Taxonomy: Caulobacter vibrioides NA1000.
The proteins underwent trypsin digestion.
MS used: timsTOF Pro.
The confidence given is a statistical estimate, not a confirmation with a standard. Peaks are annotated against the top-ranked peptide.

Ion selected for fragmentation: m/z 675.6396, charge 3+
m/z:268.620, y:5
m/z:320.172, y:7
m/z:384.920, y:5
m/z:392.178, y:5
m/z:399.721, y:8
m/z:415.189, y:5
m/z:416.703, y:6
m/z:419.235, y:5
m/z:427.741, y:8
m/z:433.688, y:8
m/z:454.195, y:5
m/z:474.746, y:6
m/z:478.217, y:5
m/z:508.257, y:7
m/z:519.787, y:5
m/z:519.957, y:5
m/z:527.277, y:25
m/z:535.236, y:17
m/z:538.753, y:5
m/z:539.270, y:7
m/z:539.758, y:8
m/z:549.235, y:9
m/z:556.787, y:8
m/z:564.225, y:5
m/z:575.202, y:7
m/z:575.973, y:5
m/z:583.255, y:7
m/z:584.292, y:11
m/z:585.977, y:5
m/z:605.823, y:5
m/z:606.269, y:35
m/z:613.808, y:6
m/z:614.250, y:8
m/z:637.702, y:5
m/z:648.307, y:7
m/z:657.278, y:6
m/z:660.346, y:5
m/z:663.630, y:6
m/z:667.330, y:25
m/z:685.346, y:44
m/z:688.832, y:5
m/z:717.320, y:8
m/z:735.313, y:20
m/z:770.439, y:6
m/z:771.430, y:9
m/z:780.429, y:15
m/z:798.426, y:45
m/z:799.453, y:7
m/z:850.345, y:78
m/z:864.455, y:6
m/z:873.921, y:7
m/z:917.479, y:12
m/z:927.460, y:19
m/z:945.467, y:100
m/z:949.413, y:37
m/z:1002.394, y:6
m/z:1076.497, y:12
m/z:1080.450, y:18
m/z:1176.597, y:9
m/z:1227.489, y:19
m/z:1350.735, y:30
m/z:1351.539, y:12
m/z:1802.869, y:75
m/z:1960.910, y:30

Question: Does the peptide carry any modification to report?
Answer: Yep: carbamidomethylation on C1 and oxidation on M8.

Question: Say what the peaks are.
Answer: {"478.217": "y4", "535.236": "y5", "606.269": "y6", "735.313": "y7", "850.345": "y8", "949.413": "y9", "1080.450": "y10", "1227.489": "y11", "614.250": "y11^2+", "527.277": "b4", "584.292": "b5", "685.346": "b6", "798.426": "b7", "399.721": "b7^2+", "945.467": "b8", "1076.497": "b9", "538.753": "b9^2+", "667.330": "b6-18", "780.429": "b7-18", "927.460": "b8-18", "770.439": "a7"}

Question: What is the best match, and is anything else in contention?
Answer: C(+57.02)RPIGTLM(+15.99)MVDEAGSDEK, almost certain, 99%